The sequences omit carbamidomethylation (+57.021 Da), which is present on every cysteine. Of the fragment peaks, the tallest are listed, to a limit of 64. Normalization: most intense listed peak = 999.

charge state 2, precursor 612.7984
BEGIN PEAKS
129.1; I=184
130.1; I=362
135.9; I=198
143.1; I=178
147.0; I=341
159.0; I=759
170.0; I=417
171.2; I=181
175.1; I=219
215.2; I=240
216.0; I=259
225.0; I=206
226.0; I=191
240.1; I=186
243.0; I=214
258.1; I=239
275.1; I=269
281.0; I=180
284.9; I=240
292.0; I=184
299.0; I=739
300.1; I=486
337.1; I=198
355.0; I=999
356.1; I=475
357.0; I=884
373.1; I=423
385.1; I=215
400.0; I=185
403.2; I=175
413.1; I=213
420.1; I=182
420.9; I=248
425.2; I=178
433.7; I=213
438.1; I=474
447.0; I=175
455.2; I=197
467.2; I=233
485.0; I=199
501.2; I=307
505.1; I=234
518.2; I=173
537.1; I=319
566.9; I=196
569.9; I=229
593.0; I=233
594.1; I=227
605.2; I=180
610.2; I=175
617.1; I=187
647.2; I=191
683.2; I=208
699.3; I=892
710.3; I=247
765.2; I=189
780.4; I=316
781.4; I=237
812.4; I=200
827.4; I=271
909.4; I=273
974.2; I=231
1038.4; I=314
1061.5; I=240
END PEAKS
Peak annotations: 355.0 y6 2+ | 438.1 y3 | 147.0 y1 | 537.1 y4 | 780.4 y7 | 1038.4 y9 | 909.4 y8 | 275.1 y2 | 258.1 y2-NH3 | 135.9 immonium Y | 455.2 y8 2+ | 420.1 y3-H2O
Candidate sequences:
#1 WEEAATVYQK, 99%
Error: -0.0 ppm; Intensity explained: 22%; Bonds covered: 8 of 9; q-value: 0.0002; Source protein: Glycosyl transferase, family 2 (Tery_1492, Q115P5); Location: 62-71; Taxon: Trichodesmium erythraeum

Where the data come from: The sample is from Trichodesmium erythraeum IMS101. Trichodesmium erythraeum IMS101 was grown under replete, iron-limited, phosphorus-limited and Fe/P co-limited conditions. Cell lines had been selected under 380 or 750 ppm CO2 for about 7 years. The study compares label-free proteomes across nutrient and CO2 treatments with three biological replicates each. Conditions of this sample: strain: IMS101. Protease used: trypsin. Spectra from Orbitrap Fusion. The fragment scans are low resolution (about ±0.5 m/z).